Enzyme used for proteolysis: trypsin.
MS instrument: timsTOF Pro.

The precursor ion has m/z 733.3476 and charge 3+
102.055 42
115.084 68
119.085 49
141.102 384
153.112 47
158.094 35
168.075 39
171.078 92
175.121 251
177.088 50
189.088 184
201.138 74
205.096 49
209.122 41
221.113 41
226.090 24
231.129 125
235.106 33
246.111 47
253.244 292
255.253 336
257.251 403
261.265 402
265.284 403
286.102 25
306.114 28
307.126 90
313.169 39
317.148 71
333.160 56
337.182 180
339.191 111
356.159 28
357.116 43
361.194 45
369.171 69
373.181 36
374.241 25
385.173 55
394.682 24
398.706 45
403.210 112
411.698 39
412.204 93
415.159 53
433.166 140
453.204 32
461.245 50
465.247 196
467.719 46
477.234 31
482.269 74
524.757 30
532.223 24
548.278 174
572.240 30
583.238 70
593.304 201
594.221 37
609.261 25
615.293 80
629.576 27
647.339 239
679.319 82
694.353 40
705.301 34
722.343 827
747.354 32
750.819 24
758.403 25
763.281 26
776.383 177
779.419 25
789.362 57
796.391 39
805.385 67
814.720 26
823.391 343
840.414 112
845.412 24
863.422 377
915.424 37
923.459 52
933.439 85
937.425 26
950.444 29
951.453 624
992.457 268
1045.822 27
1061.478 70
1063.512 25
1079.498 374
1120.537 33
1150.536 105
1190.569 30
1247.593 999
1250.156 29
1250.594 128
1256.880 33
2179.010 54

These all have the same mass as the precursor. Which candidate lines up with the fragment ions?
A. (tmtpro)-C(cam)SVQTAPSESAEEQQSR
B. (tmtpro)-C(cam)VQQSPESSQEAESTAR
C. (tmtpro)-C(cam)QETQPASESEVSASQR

It is C, (tmtpro)-C(cam)QETQPASESEVSASQR.

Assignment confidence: 0.99
Fragment matches: 102.055 [imm(E)], 158.094 [y1-NH3], 175.121 [y1], 231.129 [y4 2+], 246.111 [internal SAS], 373.181 [y3-NH3], 385.173 [internal PASE], 461.245 [y4], 465.247 [b1], 548.278 [y5], 593.304 [b2], 615.293 [y12-H2O 2+], 647.339 [y6], 679.319 [y13-H2O 2+], 694.353 [a3], 722.343 [b3], 776.383 [y7], 805.385 [b4-H2O], 823.391 [b4], 845.412 [y8-H2O], 863.422 [y8], 923.459 [a5], 933.439 [b5-H2O], 951.453 [b5], 992.457 [y9], 1061.478 [y10-H2O], 1079.498 [y10], 1150.536 [y11], 1247.593 [y12]